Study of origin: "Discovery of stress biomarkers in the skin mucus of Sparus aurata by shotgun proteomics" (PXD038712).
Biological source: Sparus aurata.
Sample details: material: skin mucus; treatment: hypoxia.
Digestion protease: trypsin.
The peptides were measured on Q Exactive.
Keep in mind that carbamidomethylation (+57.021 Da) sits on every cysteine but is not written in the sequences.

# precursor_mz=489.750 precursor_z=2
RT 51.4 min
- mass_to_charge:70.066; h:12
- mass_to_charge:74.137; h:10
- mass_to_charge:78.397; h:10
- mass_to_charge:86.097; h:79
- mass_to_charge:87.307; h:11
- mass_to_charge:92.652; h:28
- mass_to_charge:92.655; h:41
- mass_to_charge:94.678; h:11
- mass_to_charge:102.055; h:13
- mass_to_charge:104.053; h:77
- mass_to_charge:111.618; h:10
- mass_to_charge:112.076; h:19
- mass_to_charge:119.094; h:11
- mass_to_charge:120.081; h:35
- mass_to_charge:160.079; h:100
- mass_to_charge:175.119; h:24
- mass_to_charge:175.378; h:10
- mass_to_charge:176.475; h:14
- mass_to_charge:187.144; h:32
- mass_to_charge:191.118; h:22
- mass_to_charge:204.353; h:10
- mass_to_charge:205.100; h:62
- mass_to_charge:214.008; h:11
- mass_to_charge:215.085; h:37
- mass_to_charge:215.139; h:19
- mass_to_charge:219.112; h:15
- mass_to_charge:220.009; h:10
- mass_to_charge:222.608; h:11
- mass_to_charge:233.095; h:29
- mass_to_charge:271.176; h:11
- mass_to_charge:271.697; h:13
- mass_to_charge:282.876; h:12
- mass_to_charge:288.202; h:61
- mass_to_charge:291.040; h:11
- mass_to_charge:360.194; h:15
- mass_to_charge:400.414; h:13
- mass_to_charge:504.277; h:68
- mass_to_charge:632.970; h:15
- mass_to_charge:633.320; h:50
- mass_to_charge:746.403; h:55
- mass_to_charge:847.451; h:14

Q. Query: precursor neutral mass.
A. Taking the proton mass 1.00728 off the m/z and then multiplying by 2 gives 977.485 Da.

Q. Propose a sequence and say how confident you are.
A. MTLESELR
Chance of being right: 0.99

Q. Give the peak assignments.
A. 175.119 is y1 | 288.202 is y2 | 504.277 is y4 | 633.320 is y5 | 746.403 is y6 | 847.451 is y7 | 233.095 is b2 | 271.176 is y2-NH3 | 215.085 is b2-H2O | 205.100 is a2 | 187.144 is internal TL-CO | 215.139 is internal TL | 86.097 is imm L/I | 102.055 is imm E | 104.053 is imm M